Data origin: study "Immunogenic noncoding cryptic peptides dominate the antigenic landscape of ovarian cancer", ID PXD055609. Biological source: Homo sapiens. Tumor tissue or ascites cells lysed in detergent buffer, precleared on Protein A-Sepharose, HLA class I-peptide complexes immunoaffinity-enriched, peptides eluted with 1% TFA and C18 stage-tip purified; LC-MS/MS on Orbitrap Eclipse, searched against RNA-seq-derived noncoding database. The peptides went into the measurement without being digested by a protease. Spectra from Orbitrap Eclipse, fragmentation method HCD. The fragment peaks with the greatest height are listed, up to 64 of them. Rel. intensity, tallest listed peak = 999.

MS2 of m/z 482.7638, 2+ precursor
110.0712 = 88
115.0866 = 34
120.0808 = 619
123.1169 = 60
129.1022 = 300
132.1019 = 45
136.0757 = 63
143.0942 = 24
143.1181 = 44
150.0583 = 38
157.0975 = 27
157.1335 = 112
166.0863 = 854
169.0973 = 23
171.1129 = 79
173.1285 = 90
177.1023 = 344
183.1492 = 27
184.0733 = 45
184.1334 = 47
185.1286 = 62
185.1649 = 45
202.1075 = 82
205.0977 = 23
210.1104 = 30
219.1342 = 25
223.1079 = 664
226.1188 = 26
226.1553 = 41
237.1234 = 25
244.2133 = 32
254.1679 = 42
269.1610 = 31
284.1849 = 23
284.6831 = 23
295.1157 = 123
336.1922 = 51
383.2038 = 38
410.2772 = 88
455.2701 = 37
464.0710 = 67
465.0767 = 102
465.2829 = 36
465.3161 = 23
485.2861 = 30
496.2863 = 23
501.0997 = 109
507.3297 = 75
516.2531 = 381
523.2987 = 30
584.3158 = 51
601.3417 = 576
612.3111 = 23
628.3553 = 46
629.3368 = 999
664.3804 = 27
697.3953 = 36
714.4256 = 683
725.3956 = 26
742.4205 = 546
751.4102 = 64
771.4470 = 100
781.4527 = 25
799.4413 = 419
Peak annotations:
166.09	y1
223.11	y2
336.19	y3
516.25	b5
629.34	b6
742.42	b7
799.44	b8
205.10	y2-H2O
612.31	b6-NH3
725.40	b7-NH3
601.34	a6
714.43	a7
771.45	a8
143.12	internal GI-CO
171.11	internal GI
120.08	immonium F
Suggested sequence: RNTSGILGF (prob. 0.98)
Mods: none | Formula: C42H69N13O13 | Error: -0.8 ppm | Intensity explained: 68% | Species: Homo sapiens | Precursor neutral mass: 963.513 Da | Order taken from the database: R1-G5